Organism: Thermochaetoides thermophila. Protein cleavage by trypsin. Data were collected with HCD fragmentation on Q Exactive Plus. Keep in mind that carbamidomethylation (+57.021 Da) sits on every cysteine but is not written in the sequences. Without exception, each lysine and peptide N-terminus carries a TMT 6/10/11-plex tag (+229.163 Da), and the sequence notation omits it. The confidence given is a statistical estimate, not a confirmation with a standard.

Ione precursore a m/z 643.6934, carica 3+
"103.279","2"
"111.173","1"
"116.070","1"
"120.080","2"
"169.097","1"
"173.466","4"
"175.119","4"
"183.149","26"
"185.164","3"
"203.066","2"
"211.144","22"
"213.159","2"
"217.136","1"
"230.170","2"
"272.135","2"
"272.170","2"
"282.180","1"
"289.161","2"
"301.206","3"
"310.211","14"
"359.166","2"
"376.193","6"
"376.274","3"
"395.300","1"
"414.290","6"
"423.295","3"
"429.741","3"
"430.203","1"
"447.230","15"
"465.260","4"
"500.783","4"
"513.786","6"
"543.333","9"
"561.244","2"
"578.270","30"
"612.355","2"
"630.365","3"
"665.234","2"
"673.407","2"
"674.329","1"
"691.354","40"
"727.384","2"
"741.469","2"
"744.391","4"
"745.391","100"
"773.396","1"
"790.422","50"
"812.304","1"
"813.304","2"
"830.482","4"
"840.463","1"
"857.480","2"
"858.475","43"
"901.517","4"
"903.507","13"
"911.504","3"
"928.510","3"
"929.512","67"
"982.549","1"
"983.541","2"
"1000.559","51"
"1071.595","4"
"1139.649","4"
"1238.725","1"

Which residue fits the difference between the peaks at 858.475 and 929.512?
For a gap of 71.037, the match is alanine (A), with residue mass 71.037.

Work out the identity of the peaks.
y1+ = 175.119, y2+ = 289.161, y3+ = 376.193, y4+ = 447.230, y5+ = 578.270, y6+ = 691.354, y7+ = 790.422, y8+ = 903.507, y9+ = 1000.559, y9++ = 500.783, y10+ = 1071.595, b1+ = 301.206, b2+ = 414.290, b3+ = 543.333, b4+ = 630.365, b5+ = 745.391, b6+ = 858.475, b7+ = 929.512, b9+ = 1139.649, b10+ = 1238.725, y2-NH3+ = 272.135, y3-NH3+ = 359.166, y4-NH3+ = 430.203, y5-NH3+ = 561.244, y6-NH3+ = 674.329, y7-NH3+ = 773.396, y9-H2O+ = 982.549, y9-NH3+ = 983.541, b4-H2O+ = 612.355, b5-H2O+ = 727.384, b6-H2O+ = 840.463, b7-H2O+ = 911.504, a6+ = 830.482, a7+ = 901.517, internal-AP = 169.097, internal-PI-CO = 183.149, internal-IV-CO = 185.164, internal-SD = 203.066, internal-PI = 211.144, internal-IV = 213.159, internal-LAP = 282.180, internal-PIV = 310.211, internal-PIVI = 423.295, whole tag = 230.170

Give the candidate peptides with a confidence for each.
ALESDLAPIVIMASNR (confidence 99%)

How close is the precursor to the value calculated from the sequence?
Calculated m/z 643.6941 implies an error of -1.0 ppm.

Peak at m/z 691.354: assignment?
m/z 691.354 is assigned as y6+, that is, the last 6 residues (IMASNR), charge 1+.

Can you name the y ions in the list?
y1, y2, y3, y4, y5, y6, y7, y8, y9 and y10.